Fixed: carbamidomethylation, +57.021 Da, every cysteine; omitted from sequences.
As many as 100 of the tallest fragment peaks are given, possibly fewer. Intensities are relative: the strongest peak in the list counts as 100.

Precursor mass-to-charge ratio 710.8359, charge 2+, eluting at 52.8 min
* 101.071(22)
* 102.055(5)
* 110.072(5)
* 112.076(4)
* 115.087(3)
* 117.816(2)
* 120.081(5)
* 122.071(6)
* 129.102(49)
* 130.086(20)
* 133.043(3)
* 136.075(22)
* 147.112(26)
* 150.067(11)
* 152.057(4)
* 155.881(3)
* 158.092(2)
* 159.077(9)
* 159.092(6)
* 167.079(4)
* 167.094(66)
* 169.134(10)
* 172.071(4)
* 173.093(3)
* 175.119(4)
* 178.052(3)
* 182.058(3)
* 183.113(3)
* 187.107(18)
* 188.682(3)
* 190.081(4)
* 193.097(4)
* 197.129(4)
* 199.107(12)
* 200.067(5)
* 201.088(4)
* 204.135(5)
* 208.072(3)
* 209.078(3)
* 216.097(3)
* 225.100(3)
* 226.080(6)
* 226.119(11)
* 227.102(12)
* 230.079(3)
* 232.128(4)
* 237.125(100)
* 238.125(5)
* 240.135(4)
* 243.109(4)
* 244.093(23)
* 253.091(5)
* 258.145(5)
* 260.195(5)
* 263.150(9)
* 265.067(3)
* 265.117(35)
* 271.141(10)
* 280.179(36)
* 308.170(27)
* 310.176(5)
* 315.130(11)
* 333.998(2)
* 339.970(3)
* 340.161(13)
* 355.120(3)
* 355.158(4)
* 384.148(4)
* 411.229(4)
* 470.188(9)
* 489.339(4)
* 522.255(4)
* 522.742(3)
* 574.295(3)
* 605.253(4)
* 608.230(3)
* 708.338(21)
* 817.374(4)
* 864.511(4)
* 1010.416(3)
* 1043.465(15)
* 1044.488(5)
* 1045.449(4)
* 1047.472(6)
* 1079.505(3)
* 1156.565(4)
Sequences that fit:
  TYLPEQDYTYK | confident, 99%
Elemental formula: C66H93N13O22 | Theoretical neutral mass: 1419.6558 Da | Explained intensity: 39% | Bond coverage: 7 of 10 | Protein match: Ubiquitin-like 1-activating enzyme E1A (Tb09.211.3610, Q38DE8) | Position in protein: 1070-1080 | Measured neutral mass: 1419.657 Da
What each peak is: 147.112 -> y1, 310.176 -> y2, 411.229 -> y3, 574.295 -> y4, 817.374 -> y6, 1043.465 -> y8, 1156.565 -> y9, 265.117 -> b2, 129.102 -> y1-H2O, 130.086 -> y1-NH3, 237.125 -> a2, 470.188 -> int PEQD, 101.071 -> immonium Q, 102.055 -> immonium E, 136.075 -> immonium Y

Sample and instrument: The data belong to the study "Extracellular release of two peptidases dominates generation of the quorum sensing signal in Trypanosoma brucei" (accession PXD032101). Sample species: Trypanosoma brucei. Sample conditions: material: culture supernatant (released proteins); medium: Creek's Minimal Medium without serum; time: stumpy form; extract: acetone-precipitated protein, in-gel trypsin digest. The digest was prepared with trypsin. Instrument used: Q Exactive.